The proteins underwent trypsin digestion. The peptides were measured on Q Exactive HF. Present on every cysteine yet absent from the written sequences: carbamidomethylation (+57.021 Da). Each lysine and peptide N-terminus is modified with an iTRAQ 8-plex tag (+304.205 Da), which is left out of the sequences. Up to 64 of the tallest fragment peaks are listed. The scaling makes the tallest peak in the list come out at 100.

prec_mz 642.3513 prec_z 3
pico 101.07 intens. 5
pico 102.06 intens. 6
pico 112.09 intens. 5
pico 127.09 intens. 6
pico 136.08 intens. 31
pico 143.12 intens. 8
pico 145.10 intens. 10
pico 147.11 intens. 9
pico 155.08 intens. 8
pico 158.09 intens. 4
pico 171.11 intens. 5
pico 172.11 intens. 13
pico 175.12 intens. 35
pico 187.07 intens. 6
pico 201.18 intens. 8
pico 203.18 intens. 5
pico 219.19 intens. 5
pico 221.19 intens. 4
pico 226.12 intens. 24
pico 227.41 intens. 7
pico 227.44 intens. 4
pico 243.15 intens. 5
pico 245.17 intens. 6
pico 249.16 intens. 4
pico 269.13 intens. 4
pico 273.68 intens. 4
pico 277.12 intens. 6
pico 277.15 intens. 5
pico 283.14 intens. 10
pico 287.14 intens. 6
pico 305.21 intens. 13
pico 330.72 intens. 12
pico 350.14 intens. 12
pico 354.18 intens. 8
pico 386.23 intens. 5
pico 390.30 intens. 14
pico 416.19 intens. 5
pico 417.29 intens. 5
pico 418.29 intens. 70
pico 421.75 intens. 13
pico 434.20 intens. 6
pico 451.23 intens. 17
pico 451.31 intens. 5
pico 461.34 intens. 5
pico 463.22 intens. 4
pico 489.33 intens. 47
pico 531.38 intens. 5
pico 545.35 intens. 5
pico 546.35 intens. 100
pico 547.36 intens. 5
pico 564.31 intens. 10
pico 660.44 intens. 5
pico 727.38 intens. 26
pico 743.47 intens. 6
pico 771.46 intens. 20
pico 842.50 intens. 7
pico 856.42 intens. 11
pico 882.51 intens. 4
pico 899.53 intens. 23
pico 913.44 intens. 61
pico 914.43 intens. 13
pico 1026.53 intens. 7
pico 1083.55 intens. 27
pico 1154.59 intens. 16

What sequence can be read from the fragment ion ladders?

The precursor, m/z 642.3513 with charge state 3+, has neutral mass 1924.032 Da.

y fragments, read from the C-terminus, starting with one water and one proton (19.018):
y1 175.12: +156.10 = R
y3 451.23: +276.11 = a gap (could be E + F, in either order)
y4 564.31: +113.08 = L/I
y5 727.38: +163.07 = Y
y6 856.42: +129.04 = E
y7 913.44: +57.02 = G
y8 1026.53: +113.09 = L/I
y9 1083.55: +57.02 = G
y10 1154.59: +71.04 = A
The last y ion falls 770.45 short of MH+, which corresponds to a gap, not read here

Series: b; read from: N-terminus; start: a proton (1.007):
b1 418.29: +417.28 = L/I with the terminal +304.21
b2 489.33: +71.04 = A
b3 546.35: +57.02 = G
b5 771.46: +225.11 = a gap (could be P + Q, in either order)
b6 842.50: +71.04 = A
b7 899.53: +57.03 = G

These steps get as far as LAG[gap 225.11]AGLGEYL[gap 276.11]R, leaving the gaps open. L = Leu or Ile.

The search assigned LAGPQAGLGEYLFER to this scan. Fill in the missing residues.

PQ accounts for the 225.11 gap (calc. 225.111).
FE accounts for the 276.11 gap (calc. 276.111).
Peptide mass: 1924.036 Da (calculated).

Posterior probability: 99%
Annotation: {"immonium Q": 101.07, "immonium E": 102.06, "immonium R-NH3": 112.09, "internal GP-CO": 127.09, "immonium Y": 136.08, "internal GL-CO": 143.12, "internal GP": 155.08, "y1-NH3": 158.09, "internal GL": 171.11, "y1": 175.12, "internal GE": 187.07, "y3 2+": 226.12, "internal YL-CO": 249.16, "internal FE": 277.12, "internal YL": 277.15, "internal GPQ": 283.14, "y2-NH3": 287.14, "tag ion": 305.21, "internal GEY": 350.14, "internal AGPQ": 354.18, "a1": 390.30, "b1": 418.29, "y3-NH3": 434.20, "y3": 451.23, "a2": 461.34, "internal LGEY": 463.22, "b2": 489.33, "b3": 546.35, "y4": 564.31, "y5": 727.38, "a5": 743.47, "b5": 771.46, "b6": 842.50, "y6": 856.42, "b7-NH3": 882.51, "b7": 899.53, "y7": 913.44, "y8": 1026.53, "y9": 1083.55, "y10": 1154.59}